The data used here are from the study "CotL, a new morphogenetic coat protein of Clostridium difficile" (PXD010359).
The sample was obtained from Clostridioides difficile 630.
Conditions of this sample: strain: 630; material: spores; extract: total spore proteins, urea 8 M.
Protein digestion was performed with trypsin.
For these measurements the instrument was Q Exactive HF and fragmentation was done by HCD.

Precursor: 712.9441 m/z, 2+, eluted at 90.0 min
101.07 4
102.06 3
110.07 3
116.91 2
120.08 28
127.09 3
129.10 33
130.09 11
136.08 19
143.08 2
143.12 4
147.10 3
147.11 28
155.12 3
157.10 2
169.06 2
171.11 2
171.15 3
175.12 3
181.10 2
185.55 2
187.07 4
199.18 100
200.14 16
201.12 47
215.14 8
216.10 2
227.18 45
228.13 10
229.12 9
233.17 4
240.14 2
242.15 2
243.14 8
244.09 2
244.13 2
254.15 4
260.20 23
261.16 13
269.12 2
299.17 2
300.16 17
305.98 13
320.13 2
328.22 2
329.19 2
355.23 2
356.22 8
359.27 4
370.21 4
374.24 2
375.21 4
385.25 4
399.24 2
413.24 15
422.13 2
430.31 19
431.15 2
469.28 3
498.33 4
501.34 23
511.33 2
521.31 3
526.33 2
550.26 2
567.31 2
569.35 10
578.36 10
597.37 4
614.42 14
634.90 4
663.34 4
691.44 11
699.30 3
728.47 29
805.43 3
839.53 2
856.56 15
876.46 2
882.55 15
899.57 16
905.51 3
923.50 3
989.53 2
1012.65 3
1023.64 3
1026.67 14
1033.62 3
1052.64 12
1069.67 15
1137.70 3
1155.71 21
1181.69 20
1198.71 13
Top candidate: IIEGIK[Carbamyl]NIAAVLK
Confidence in the match: 0.90
Monoisotopic mass: 1423.8763 Da
Precursor mass error: -1.8 ppm
Protein: Aminotransferase (CD630_36640, Q181R8)
Species: Clostridioides difficile
Measured neutral mass: 1423.874 Da
Order not fixed by the main ion series: none
Peak annotations: imm(E) at 102.06, y_1-18 at 129.10, y_1-17 at 130.09, internal AA at 143.08, internal GI-28 at 143.12, y_1 at 147.11, internal EG-18 at 169.06, internal GI at 171.11, internal EG at 187.07, a_2 at 199.18, internal NI-28 at 200.14, internal IE-28 at 215.14, b_2 at 227.18, internal NI at 228.13, internal AAV at 242.15, internal IE at 243.14, y_2 at 260.20, internal NIA at 299.17, internal IEG at 300.16, internal IAAV at 355.23, b_3 at 356.22, y_3 at 359.27, internal NIAA at 370.21, a_4 at 385.25, b_4 at 413.24, y_4 at 430.31, a_5 at 498.33, y_5 at 501.34, b_5 at 526.33, y_6 at 614.42, y_7 at 728.47, y_8-17 at 882.55, y_8 at 899.57, y_9 at 1012.65, y_10-17 at 1052.64, y_10 at 1069.67, y_11-17 at 1181.69, y_11 at 1198.71